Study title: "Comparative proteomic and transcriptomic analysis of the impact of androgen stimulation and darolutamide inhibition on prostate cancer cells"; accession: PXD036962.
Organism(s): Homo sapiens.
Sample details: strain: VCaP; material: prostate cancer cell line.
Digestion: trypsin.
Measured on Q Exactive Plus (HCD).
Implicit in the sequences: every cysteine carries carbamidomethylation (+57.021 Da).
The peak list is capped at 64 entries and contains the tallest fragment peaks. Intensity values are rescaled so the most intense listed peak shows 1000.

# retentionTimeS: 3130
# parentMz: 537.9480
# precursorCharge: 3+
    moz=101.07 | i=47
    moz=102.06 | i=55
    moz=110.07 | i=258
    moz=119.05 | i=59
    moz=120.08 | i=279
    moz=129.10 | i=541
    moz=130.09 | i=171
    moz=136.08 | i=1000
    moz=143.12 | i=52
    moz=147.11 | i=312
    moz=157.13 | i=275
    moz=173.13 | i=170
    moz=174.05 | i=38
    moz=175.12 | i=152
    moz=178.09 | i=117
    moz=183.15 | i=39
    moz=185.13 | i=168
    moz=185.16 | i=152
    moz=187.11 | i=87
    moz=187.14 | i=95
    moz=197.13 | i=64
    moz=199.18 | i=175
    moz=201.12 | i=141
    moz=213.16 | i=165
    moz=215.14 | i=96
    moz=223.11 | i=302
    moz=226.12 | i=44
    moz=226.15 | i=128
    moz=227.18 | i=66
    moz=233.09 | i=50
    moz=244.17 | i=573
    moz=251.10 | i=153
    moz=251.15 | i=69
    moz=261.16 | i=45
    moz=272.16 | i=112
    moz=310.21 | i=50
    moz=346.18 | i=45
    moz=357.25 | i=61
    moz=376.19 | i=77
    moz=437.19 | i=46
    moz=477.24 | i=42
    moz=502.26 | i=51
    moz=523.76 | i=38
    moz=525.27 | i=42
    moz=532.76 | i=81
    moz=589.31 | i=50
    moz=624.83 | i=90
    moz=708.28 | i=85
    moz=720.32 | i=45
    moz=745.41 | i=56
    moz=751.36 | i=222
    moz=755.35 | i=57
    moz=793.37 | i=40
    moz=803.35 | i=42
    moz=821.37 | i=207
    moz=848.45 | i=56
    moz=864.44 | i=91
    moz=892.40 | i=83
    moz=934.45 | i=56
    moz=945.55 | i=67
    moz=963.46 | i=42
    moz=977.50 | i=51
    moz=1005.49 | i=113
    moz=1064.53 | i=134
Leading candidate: YSIAITW(diox)GGHHIPK (90%)
Formula: C75H110N20O20; Cleavages seen: 9 of 13; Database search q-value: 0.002; From protein: Filamin-B (FLNB, O75369); Residues: 523-536; Species: Homo sapiens
Annotated peaks: [(147.11, "y1 +K"), (244.17, "y2 +P"), (357.25, "y3 +I"), (745.41, "y7"), (963.46, "y8 +W(diox)"), (1064.53, "y9 +T"), (532.76, "y9^2+"), (589.31, "y10^2+ +I"), (624.83, "y11^2+ +A"), (251.10, "b2 +YS"), (129.10, "y1-H2O"), (130.09, "y1-NH3"), (226.15, "y2-H2O"), (523.76, "y9-H2O^2+"), (233.09, "b2-H2O"), (346.18, "b3-H2O"), (223.11, "a2"), (157.13, "internal IA-CO"), (173.13, "internal SI-CO"), (185.13, "internal IA"), (187.14, "internal IT-CO"), (197.13, "internal IT-H2O"), (201.12, "internal SI"), (215.14, "internal IT"), (251.15, "internal HI"), (272.16, "internal SIA"), (110.07, "imm(H)"), (136.08, "imm(Y)")]